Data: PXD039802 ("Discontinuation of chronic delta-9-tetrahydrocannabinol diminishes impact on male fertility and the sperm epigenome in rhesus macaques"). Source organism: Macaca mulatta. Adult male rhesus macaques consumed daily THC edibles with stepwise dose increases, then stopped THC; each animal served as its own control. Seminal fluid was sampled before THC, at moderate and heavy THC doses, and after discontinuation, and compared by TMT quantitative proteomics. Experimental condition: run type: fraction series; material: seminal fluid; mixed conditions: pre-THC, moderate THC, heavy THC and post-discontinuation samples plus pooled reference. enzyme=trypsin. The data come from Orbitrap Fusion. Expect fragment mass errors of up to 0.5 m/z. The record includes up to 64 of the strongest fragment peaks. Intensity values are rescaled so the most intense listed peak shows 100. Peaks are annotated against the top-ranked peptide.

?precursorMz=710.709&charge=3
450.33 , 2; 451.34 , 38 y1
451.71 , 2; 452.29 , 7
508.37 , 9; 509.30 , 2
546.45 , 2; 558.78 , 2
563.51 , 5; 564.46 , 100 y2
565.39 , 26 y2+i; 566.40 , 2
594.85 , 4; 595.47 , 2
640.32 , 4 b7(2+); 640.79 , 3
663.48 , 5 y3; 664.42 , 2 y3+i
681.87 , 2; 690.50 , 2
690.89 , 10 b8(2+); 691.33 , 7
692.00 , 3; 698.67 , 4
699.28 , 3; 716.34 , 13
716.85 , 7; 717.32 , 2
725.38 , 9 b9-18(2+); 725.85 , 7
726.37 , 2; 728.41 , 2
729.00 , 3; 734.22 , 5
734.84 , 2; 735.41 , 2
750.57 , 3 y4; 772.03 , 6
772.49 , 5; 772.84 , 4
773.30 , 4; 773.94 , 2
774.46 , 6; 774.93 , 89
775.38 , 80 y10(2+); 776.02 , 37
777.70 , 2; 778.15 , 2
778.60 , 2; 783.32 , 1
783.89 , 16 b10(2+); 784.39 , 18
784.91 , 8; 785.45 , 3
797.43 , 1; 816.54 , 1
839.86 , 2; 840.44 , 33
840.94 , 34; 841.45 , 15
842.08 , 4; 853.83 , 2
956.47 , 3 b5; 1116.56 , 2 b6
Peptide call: [TMTpro]-M[Oxidation]EFDIC[Carbamidomethyl]YTSVLK[TMTpro]
Certainty: 99%
Modified residues: a TMTpro tag on the N-terminus, oxidation on M1, carbamidomethylation on C6 and a TMTpro tag on K12; Intensity explained: 44%; Protein: Phosphoglycerate mutase (PGAM2, G7MLE5); Position in protein: 50-61; Species: Macaca mulatta; Precursor neutral mass: 2129.105 Da